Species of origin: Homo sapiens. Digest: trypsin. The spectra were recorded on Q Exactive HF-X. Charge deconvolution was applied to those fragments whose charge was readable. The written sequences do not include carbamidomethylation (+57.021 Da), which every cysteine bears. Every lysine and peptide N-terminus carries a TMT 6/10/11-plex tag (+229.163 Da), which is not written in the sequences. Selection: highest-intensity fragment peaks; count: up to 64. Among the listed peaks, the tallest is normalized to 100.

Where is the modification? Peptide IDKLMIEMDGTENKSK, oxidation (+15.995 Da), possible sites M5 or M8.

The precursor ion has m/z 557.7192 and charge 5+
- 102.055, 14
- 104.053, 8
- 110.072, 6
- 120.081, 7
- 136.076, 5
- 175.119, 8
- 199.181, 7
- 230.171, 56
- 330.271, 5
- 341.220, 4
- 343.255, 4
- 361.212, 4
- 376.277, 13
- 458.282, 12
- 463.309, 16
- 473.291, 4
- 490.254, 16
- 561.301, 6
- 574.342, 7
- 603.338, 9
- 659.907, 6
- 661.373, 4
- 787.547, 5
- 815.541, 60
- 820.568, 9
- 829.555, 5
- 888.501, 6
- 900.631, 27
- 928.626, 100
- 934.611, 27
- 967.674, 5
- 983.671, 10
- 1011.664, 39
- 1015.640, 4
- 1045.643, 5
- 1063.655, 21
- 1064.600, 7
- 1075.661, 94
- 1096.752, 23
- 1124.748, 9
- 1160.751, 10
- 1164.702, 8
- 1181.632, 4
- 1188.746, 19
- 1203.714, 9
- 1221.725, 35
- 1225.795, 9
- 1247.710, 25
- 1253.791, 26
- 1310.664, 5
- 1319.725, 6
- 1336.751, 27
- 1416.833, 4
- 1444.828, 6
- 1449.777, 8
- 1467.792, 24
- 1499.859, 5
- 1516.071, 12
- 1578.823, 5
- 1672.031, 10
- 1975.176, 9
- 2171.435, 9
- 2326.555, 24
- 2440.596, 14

Compatible with b5 at 1075.661, b6 at 1188.746 and y9 at 1467.792: M5. Not compatible: M8. Site: M5. Peptide: IDKLM[+15.9949]IEMDGTENKSK.

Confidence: 99%
Fragment matches: b4 (928.626), b5 (1075.661), b3 (815.541), cleaved tag (230.171), b5-CH4SO (1011.664), y7 (1221.725), a4 (900.631), y8 (1336.751), y4 (934.611), b7-CH4SO (1253.791), y9 (1467.792), y5 (1063.655), b6 (1188.746), y2 (463.309), Imm-E (102.055), y1 (376.277), b2 (458.282), a6 (1160.751), y3 (820.568), b6-CH4SO (1124.748), y7-H2O (1203.714), y6 (1164.702), y9-H2O (1449.777), Imm-M (104.053), y6-NH3++ (574.342), y8-NH3 (1319.725), y5-H2O (1045.643), a3 (787.547), y10-H2O (1578.823), b9-CH4SO (1499.859), b1 (343.255), internal DK (473.291)